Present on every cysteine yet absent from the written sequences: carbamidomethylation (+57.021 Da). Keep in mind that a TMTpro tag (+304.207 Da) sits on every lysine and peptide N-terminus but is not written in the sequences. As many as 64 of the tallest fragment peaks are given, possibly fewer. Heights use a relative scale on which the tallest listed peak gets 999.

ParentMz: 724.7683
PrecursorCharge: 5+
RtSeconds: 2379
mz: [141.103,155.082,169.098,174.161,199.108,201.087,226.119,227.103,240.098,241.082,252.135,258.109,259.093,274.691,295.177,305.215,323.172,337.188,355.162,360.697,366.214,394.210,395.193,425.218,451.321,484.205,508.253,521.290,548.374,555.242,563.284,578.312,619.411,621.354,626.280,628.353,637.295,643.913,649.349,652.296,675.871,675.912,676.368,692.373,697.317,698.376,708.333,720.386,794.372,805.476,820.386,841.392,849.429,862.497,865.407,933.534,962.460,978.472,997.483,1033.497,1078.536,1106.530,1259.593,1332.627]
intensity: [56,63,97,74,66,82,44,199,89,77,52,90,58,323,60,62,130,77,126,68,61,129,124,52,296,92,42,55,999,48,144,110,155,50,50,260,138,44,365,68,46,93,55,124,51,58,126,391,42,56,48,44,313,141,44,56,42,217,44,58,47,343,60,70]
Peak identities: y1+ 451.321, y2+ 548.374, y2++ 274.691, y3+ 619.411, y5+ 805.476, y6+ 862.497, y7+ 933.534, y11++ 628.353, b2+ 521.290, b3+ 578.312, b4+ 649.349, b5+ 720.386, b6+ 849.429, b7+ 978.472, b8+ 1106.530, b10+ 1332.627, y4-NH3++ 366.214, a4+ 621.354, a8+ 1078.536, internal PA-CO 141.103, internal PG 155.082, internal PA 169.098, internal PE-CO 199.108, internal AE 201.087, internal QP 226.119, internal PE 227.103, internal EQ-H2O 240.098, internal EE-H2O 241.082, internal PGP 252.135, internal EQ 258.109, internal EE 259.093, internal APGP 323.172, internal PAPA 337.188, internal EQP 355.162, internal PGPAA 394.210, internal PEPA 395.193, internal EEQP 484.205, internal PEQEA 555.242, internal PEPAPA 563.284, internal PEQEAA 626.280, internal PAPEQE 652.296, whole tag 305.215
Proposed sequence: SEGAAEEQPEPAPAPEQEAAAPGPAAGGEAPK 90%
Modified residues: only the fixed ones
Molecular formula: C143[13C]14H245N37[15N]4O56
Precursor error: +3.2 ppm
Share of listed intensity explained: 82%
Backbone bonds with an ion: 15 of 31
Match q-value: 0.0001
Organism: Mus musculus
Measured neutral mass: 3618.805 Da
Order not shown by the fragments: S1-E2, P9-E10, P11-A21, P22-A25, G28-E29

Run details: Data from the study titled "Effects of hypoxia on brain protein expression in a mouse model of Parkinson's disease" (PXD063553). Sample: Mus musculus. Conditions of this sample: strain: C57BL/6J; material: substantia nigra; extract: phosphopeptide enrichment (Fe-NTA); method: TMTpro multiplex, Orbitrap LC-MS/MS; mixed conditions: alpha-synuclein monomer or preformed fibril injection, normoxia (21% oxygen) or hypoxia (11% oxygen). Protein cleavage by trypsin. Peptides were fragmented with HCD.